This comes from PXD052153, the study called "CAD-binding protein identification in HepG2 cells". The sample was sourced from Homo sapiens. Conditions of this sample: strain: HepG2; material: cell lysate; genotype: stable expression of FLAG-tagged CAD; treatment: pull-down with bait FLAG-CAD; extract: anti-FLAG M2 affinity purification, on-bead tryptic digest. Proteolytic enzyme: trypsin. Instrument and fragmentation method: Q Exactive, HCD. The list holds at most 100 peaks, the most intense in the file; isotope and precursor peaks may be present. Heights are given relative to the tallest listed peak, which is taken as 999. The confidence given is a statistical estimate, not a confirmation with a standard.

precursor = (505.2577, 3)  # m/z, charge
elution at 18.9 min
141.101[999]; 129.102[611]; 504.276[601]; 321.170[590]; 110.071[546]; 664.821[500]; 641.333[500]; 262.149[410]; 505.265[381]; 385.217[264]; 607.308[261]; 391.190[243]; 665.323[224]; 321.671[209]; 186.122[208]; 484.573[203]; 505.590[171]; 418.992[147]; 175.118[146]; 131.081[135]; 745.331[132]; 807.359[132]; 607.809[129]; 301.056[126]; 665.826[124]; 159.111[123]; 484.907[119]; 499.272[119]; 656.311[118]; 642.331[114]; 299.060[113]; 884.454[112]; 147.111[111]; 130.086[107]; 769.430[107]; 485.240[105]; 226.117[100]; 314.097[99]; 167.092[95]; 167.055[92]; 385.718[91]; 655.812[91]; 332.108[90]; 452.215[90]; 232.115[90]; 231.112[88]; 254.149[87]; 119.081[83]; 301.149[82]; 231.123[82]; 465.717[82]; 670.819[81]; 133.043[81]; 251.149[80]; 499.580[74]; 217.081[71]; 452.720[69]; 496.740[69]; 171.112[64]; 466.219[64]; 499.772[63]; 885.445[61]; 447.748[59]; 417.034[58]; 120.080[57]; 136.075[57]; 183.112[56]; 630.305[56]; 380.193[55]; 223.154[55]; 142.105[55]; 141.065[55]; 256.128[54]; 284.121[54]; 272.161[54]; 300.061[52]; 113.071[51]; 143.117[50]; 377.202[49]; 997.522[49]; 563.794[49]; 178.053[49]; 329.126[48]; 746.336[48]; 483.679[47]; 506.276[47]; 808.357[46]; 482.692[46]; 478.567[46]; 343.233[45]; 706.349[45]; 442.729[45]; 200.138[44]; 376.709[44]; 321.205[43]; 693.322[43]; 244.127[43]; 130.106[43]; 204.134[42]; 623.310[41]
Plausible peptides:
* K[+57.0215]DSELDKHLESR	45%
* [+57.0215]-KDSELDKHLESR	45%
These differ only in where the modification sits.
Peaks accounted for, taking the likeliest candidate: 110.071 Imm-H, 175.118 y1, 217.081 int(SE), 223.154 int(HL-CO), 244.127 y4-NH3++, 251.149 int(HL), 262.149 y2, 284.121 b2-NH3, 301.149 b2, 314.097 int(DSE-H2O), 321.170 y5++, 321.671 y5++ iso1, 332.108 int(DSE), 380.193 int(HLE), 385.217 y6++, 385.718 y6++ iso1, 391.190 y3, 442.729 y7++, 496.740 b8-H2O++, 499.272 y8++, 499.580 parent-NH3+++, 499.772 y8++ iso1, 563.794 y9++, 607.308 y10++, 607.809 y10++ iso1, 630.305 b5, 641.333 y5, 642.331 y5 iso1, 655.812 y11-H2O++, 656.311 y11-NH3++, 664.821 y11++, 665.323 y11++ iso1, 665.826 y11++ iso2, 745.331 b6, 746.336 b6 iso1, 769.430 y6, 884.454 y7